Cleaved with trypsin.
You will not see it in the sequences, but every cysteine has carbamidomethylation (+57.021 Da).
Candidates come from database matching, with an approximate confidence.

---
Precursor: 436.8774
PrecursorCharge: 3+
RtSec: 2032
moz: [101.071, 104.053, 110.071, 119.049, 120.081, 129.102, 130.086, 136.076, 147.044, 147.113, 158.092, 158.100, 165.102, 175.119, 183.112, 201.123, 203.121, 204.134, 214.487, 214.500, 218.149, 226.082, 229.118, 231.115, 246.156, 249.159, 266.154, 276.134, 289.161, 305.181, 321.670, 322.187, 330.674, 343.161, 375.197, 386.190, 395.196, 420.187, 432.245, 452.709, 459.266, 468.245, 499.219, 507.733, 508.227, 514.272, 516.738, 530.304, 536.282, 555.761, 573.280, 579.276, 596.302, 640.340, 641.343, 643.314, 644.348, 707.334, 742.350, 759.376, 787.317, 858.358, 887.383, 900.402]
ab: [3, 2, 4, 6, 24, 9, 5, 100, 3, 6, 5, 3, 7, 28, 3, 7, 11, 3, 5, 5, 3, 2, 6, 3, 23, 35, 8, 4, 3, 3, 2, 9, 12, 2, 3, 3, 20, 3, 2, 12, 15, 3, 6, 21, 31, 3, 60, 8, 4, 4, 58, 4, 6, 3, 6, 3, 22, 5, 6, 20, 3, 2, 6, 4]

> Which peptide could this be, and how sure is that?
- YLQDEEREAR 0.99

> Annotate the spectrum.
imm. Q = 101.071, imm. Y = 136.076, y1-NH3 = 158.092, y1 = 175.119, y2 = 246.156, a2 = 249.159, y4(2+) = 266.154, y5-H2O(2+) = 321.670, y5(2+) = 330.674, y3 = 375.197, y6-H2O(2+) = 386.190, y6(2+) = 395.196, y7(2+) = 452.709, y8-H2O(2+) = 507.733, y8-NH3(2+) = 508.227, y4-NH3 = 514.272, y8(2+) = 516.738, y9(2+) = 573.280, y5-NH3 = 643.314, y7-NH3 = 887.383

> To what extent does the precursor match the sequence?
Computed m/z 436.8775, giving -0.2 ppm error.